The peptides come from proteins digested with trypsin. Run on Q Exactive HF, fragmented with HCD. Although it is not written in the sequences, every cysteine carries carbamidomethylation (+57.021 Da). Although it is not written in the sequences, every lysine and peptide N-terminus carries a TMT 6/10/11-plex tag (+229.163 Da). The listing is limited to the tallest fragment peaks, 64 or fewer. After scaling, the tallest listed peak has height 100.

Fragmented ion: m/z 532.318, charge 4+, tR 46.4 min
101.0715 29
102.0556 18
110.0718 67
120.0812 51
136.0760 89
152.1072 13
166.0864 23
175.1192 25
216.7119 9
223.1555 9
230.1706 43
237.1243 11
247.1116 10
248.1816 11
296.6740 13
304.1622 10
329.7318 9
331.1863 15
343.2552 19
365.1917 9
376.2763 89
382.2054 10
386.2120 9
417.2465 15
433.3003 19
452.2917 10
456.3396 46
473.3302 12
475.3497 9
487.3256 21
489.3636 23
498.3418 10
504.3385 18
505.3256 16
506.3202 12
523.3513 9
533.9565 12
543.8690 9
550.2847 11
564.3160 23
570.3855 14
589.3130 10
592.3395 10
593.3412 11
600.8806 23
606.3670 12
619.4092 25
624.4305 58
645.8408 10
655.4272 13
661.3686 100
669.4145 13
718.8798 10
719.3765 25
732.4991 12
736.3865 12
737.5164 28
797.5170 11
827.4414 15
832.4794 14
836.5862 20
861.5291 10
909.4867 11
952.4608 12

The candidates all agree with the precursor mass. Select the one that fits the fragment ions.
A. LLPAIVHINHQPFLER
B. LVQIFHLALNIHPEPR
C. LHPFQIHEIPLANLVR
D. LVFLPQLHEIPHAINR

Result: A, LLPAIVHINHQPFLER. b and y ion matches: 15 for A, 3 for B, 2 for C and 2 for D.

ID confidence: confident
Peak identities:
101.0715 → immonium Q
102.0556 → immonium E
110.0718 → immonium H
120.0812 → immonium F
175.1192 → y1
230.1706 → intact tag
304.1622 → y2
331.1863 → y5²⁺
343.2552 → b1
365.1917 → int HIN
386.2120 → y6-H2O²⁺
417.2465 → y3
456.3396 → b2
487.3256 → b7²⁺
543.8690 → b8²⁺
564.3160 → y4
624.4305 → b4
645.8408 → y10²⁺
661.3686 → y5
669.4145 → b10²⁺
737.5164 → b5
827.4414 → y14-NH3²⁺
836.5862 → b6